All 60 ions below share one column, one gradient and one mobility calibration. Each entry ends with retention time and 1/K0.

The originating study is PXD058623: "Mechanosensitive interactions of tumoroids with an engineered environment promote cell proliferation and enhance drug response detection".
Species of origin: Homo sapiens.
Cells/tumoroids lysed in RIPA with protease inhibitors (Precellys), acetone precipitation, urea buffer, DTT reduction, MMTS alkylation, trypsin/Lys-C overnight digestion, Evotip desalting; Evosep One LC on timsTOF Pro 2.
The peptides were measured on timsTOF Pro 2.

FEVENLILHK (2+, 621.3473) RT 31.9 min; 1/K0 = 0.916
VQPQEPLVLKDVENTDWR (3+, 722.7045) RT 32.6 min; 1/K0 = 0.944
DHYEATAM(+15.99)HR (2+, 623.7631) RT 5.4 min; 1/K0 = 0.869
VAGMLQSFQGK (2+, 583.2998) RT 24.3 min; 1/K0 = 0.854
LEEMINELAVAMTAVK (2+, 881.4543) RT 42.2 min; 1/K0 = 1.155
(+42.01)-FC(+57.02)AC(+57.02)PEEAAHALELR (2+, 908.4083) RT 30.5 min; 1/K0 = 1.109
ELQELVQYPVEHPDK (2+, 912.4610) RT 25.6 min; 1/K0 = 1.093
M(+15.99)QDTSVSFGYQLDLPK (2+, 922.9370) RT 33.8 min; 1/K0 = 1.111
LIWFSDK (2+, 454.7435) RT 20.8 min; 1/K0 = 0.779
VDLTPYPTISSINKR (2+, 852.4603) RT 27.5 min; 1/K0 = 1.071
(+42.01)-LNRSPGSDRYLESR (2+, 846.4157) RT 17.2 min; 1/K0 = 1.073
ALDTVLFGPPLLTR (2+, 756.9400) RT 41.7 min; 1/K0 = 1.011
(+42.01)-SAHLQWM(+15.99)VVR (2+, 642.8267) RT 28.4 min; 1/K0 = 0.929
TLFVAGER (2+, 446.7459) RT 26.7 min; 1/K0 = 0.791
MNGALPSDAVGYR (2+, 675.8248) RT 20.9 min; 1/K0 = 0.907
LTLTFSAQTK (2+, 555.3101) RT 26.5 min; 1/K0 = 0.860
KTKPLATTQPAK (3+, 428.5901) RT 5.6 min; 1/K0 = 0.769
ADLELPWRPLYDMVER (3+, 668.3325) RT 41.0 min; 1/K0 = 0.836
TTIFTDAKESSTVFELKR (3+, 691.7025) RT 28.5 min; 1/K0 = 0.940
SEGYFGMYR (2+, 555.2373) RT 25.2 min; 1/K0 = 0.842
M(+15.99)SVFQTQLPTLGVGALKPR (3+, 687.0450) RT 34.7 min; 1/K0 = 0.958
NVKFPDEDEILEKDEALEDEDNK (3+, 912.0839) RT 29.2 min; 1/K0 = 0.959
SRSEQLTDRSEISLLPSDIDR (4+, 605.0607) RT 28.2 min; 1/K0 = 0.868
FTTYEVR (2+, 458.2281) RT 15.7 min; 1/K0 = 0.786
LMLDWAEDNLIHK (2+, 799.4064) RT 35.5 min; 1/K0 = 1.067
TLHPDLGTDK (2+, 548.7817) RT 11.4 min; 1/K0 = 0.845
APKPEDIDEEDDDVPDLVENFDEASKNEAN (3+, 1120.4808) RT 34.3 min; 1/K0 = 1.070
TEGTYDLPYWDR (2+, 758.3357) RT 30.8 min; 1/K0 = 0.983
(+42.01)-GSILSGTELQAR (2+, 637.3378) RT 28.7 min; 1/K0 = 0.933
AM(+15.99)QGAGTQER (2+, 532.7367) RT 4.5 min; 1/K0 = 0.794
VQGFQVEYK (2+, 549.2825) RT 20.4 min; 1/K0 = 0.843
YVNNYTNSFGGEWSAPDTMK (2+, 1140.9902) RT 31.6 min; 1/K0 = 1.187
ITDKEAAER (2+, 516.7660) RT 5.3 min; 1/K0 = 0.812
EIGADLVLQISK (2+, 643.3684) RT 34.9 min; 1/K0 = 0.927
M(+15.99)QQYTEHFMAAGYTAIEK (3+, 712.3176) RT 27.0 min; 1/K0 = 0.938
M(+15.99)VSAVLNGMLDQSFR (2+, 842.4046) RT 36.1 min; 1/K0 = 1.037
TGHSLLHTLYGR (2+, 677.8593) RT 18.7 min; 1/K0 = 0.961
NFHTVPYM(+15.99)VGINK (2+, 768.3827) RT 21.0 min; 1/K0 = 0.990
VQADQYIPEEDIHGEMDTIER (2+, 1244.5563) RT 29.6 min; 1/K0 = 1.235
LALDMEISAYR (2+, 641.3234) RT 33.2 min; 1/K0 = 0.902
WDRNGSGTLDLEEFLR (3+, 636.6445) RT 37.3 min; 1/K0 = 0.812
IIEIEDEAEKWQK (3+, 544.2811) RT 26.2 min; 1/K0 = 0.836
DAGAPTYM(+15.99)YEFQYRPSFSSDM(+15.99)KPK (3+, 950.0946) RT 26.7 min; 1/K0 = 1.010
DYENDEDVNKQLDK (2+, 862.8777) RT 12.4 min; 1/K0 = 1.032
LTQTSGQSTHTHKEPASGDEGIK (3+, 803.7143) RT 6.3 min; 1/K0 = 0.958
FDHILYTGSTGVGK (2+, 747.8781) RT 21.2 min; 1/K0 = 0.974
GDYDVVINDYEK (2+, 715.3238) RT 25.5 min; 1/K0 = 0.943
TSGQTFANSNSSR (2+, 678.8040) RT 7.6 min; 1/K0 = 0.914
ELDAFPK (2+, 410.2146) RT 19.4 min; 1/K0 = 0.755
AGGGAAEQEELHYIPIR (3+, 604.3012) RT 25.8 min; 1/K0 = 0.869
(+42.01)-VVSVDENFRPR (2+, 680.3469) RT 17.4 min; 1/K0 = 0.945
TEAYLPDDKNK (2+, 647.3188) RT 10.6 min; 1/K0 = 0.928
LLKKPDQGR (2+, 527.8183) RT 5.5 min; 1/K0 = 0.853
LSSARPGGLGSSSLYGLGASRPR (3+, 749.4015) RT 21.6 min; 1/K0 = 0.978
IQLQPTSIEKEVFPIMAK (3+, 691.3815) RT 37.1 min; 1/K0 = 0.927
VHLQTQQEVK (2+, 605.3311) RT 8.4 min; 1/K0 = 0.875
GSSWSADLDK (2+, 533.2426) RT 18.5 min; 1/K0 = 0.804
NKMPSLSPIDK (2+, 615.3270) RT 17.9 min; 1/K0 = 0.864
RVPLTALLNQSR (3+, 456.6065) RT 27.6 min; 1/K0 = 0.776
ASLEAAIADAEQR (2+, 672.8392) RT 29.0 min; 1/K0 = 0.952